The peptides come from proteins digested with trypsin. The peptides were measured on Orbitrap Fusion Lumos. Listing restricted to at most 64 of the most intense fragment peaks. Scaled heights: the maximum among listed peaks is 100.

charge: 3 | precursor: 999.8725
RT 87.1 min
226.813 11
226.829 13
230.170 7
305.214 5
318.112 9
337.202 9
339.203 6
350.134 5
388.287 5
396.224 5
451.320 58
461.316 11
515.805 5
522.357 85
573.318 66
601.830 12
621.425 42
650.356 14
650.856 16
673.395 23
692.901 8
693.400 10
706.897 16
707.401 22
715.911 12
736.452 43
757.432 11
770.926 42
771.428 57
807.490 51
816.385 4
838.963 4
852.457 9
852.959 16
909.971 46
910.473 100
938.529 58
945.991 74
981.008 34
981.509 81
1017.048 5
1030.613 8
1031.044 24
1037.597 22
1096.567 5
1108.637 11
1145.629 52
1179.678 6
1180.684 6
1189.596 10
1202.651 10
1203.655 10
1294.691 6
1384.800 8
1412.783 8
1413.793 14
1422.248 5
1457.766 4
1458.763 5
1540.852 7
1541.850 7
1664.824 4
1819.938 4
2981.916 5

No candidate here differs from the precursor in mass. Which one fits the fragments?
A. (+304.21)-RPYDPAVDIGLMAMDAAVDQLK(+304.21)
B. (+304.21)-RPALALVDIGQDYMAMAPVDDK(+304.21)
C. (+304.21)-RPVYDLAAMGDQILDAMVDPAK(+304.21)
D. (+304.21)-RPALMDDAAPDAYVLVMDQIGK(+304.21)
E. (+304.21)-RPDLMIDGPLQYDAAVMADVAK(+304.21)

E

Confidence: secure
What each peak is:
305.21  whole tag
318.11  int. MAD
337.20  b3++
339.20  int. PLQ
350.13  int. YDA
396.22  int. GPLQ
451.32  y1
461.32  b1
515.81  b6++
522.36  y2
573.32  b7++
601.83  b8++
621.43  y3
650.36  b9++
650.86  b9++ isotope
673.40  b3
706.90  b10++
707.40  b10++ isotope
736.45  y4
770.93  b11++
771.43  b11++ isotope
807.49  y5
852.46  b12++
852.96  b12++ isotope
909.97  b13++
910.47  b13++ isotope
938.53  y6
981.01  b15++
1037.60  y7
1108.64  y8
1145.63  b7
1179.68  y9
1180.68  y9 isotope
1202.65  b8
1203.66  b8 isotope
1294.69  y10
1384.80  a10
1412.78  b10
1413.79  b10 isotope
1457.77  y11
1458.76  y11 isotope
1540.85  b11
1541.85  b11 isotope